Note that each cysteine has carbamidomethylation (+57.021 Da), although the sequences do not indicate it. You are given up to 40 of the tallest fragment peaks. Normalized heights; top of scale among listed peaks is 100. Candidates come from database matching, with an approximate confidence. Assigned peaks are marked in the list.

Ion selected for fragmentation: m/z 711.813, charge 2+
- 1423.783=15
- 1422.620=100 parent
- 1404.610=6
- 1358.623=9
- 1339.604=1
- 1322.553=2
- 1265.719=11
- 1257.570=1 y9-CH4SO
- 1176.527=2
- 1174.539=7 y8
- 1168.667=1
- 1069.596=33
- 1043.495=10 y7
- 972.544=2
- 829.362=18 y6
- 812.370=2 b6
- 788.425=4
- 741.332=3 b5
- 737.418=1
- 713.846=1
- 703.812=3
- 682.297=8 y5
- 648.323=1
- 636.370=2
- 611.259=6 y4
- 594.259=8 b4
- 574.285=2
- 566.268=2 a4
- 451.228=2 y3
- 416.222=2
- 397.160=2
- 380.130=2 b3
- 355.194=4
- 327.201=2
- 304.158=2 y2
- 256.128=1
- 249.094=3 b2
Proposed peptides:
1. TM(ox)MK(hib)FACFER 0.90
Chemical formula: C61H95N15O18S3
Calculated monoisotopic mass: 1421.6142 Da
Share of listed intensity explained: 61%
Cleavages seen: 7 of 9
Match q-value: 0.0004
Protein match: Solute carrier family 25 member 3 (Slc25a3, Q8VEM8)
Residues: 226-235
Protein's organism: Mus musculus
Precursor neutral mass: 1421.611 Da
Residues whose order the peaks leave open: T1-M2, E9-R10

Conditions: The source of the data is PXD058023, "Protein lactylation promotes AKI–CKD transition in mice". The sample comes from Mus musculus. The sample: material: kidney. The digestion used trypsin. Which instrument? timsTOF Pro. Fragments with a clear isotope pattern were recalculated as singly charged ions.